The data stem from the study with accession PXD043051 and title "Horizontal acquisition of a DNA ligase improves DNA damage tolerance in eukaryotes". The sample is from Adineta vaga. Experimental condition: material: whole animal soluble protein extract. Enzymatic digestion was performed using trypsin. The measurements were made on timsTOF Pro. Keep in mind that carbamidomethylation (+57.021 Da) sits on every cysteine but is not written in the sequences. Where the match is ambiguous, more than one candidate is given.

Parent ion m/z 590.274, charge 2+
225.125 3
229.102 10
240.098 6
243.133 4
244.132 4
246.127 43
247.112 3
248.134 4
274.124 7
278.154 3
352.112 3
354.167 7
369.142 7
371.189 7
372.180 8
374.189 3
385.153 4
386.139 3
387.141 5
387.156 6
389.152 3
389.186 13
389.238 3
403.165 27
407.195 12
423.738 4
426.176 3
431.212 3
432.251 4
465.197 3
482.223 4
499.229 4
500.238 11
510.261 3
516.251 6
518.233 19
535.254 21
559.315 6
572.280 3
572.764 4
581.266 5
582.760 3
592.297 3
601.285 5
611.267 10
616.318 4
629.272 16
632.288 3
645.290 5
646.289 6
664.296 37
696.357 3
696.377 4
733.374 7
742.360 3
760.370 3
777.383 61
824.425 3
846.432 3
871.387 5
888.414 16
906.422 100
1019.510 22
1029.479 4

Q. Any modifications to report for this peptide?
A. No reportable modification.

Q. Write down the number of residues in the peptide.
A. Residue count: 9.

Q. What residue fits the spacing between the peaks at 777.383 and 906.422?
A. They sit 129.039 apart, and that matches glutamate (E) (residue mass 129.043).

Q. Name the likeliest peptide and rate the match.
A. CLELEQEMK
Reliability: high, 99%
Also possible: none

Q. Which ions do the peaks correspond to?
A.
278.154	y_2 +MK
407.195	y_3 +E
535.254	y_4 +Q
664.296	y_5 +E
777.383	y_6 +L
906.422	y_7 +E
1019.510	y_8 +L
510.261	y_8^2+
274.124	b_2 +CL
403.165	b_3 +E
516.251	b_4 +L
645.290	b_5 +E
389.186	y_3-H2O
518.233	y_4-NH3
646.289	y_5-H2O
760.370	y_6-NH3
888.414	y_7-H2O
385.153	b_3-H2O
246.127	a_2
581.266	precursor-H2O^2+
225.125	internal LE-H2O
243.133	internal LE
389.152	internal QEM
500.238	internal ELEQ